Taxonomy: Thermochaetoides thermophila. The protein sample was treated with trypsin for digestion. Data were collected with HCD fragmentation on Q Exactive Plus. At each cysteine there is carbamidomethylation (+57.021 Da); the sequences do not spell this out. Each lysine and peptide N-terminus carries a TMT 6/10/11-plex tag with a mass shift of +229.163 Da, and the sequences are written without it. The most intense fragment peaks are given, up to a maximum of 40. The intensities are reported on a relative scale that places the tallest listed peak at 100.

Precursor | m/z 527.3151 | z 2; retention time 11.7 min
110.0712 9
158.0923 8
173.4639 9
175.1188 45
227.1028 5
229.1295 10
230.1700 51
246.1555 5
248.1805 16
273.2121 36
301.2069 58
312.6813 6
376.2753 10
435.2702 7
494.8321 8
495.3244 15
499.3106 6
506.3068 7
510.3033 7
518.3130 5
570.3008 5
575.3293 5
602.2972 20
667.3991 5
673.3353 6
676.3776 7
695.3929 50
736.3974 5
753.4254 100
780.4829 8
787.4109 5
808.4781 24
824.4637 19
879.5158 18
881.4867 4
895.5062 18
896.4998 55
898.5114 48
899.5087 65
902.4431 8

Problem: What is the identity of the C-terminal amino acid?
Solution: Arginine (R)

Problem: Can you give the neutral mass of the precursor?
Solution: The calculation (m/z − 1.00728) × 2 returns 1052.616 Da.

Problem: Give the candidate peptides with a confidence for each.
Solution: APEPAIAR - 98%

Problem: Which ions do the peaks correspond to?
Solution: 753.4254 is y7, 301.2069 is b1, 230.1700 is cleaved tag, 695.3929 is b5, 175.1188 is y1, 273.2121 is a1, 808.4781 is b6, 879.5158 is b7, 229.1295 is y2-17, 780.4829 is a6, 158.0923 is y1-17, 510.3033 is y5-17, 499.3106 is a3, 246.1555 is y2, 667.3991 is a5, 736.3974 is y7-17, 227.1028 is int PE, 518.3130 is precursor-18(2+)